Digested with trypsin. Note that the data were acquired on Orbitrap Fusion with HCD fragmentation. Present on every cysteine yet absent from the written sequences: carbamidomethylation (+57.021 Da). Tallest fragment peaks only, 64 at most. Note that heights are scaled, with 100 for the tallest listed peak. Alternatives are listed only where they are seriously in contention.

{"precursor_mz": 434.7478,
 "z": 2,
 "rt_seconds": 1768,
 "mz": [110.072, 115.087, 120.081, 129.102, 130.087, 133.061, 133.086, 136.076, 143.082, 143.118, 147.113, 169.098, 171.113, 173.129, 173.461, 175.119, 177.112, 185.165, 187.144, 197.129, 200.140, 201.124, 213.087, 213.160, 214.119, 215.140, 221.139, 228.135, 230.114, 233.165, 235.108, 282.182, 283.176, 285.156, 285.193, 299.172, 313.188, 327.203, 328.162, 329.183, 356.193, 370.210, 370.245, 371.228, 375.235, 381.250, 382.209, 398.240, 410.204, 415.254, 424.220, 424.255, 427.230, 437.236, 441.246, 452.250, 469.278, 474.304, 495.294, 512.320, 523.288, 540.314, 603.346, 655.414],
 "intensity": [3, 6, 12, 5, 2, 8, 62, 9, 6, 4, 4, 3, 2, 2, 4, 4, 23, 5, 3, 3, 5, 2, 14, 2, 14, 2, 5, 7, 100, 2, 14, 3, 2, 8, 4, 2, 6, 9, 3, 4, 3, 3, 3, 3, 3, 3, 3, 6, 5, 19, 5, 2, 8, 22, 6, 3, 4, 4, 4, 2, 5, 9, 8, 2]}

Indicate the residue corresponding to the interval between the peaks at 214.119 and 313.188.
A gap of 99.069 fits valine (V), residue mass 99.068.

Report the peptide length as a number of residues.
A total of 9 residues.

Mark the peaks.
y1 +N = 133.061 | y2 +P = 230.114 | y3 +V = 329.183 | b2 +AA = 143.082 | b3 +A = 214.119 | b4 +V = 313.188 | b5 +N = 427.230 | b6 +I = 540.314 | y2-NH3 = 213.087 | y4-H2O = 424.255 | b5-NH3 = 410.204 | b6-NH3 = 523.288 | a2 = 115.087 | a4 = 285.193 | a6 = 512.320 | AVN internal = 285.156 | VNI internal = 327.203 | AAVN internal = 356.193 | AVNI internal = 398.240

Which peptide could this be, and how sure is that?
AAAVNIVPN
ID confidence: 99%

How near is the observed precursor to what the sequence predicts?
Calc. m/z 434.7480, error -0.4 ppm.

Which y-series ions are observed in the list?
y1, y2 and y3.

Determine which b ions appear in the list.
b2, b3, b4, b5 and b6.

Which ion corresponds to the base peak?
Assignment for m/z 230.114: y2, i.e. the last 2 residues (PN), charge 1+.